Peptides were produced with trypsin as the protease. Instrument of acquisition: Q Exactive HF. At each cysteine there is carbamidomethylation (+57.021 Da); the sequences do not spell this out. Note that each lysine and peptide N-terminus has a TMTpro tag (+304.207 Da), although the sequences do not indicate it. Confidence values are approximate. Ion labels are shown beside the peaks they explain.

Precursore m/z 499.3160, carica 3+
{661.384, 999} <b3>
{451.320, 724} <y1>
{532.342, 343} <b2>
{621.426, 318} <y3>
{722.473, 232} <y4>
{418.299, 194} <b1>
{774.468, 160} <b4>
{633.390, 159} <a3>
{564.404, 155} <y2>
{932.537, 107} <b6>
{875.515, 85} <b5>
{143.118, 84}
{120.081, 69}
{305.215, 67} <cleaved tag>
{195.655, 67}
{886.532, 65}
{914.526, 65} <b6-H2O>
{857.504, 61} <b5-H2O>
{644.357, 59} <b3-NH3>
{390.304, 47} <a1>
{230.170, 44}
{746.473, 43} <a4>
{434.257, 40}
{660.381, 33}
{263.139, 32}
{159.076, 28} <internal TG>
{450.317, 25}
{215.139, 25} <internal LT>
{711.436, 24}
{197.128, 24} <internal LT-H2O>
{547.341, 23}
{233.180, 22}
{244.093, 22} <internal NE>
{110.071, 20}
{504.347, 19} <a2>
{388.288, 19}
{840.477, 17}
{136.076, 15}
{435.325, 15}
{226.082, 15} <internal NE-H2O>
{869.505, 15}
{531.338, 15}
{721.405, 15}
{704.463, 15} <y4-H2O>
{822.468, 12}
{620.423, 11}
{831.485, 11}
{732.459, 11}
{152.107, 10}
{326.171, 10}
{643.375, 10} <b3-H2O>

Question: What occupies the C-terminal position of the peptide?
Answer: Lysine, K.

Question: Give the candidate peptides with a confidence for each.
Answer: INELTGIK (0.99)

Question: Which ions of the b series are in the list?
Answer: b1, b2, b3, b4, b5 and b6.

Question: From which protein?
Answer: 26S proteasome regulatory subunit 7 (Psmc2, Q63347), residues 59 to 66.

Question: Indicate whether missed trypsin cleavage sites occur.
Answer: No, none.

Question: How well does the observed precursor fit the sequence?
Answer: The calculated m/z equals 499.3162; accordingly, the error equals -0.3 ppm.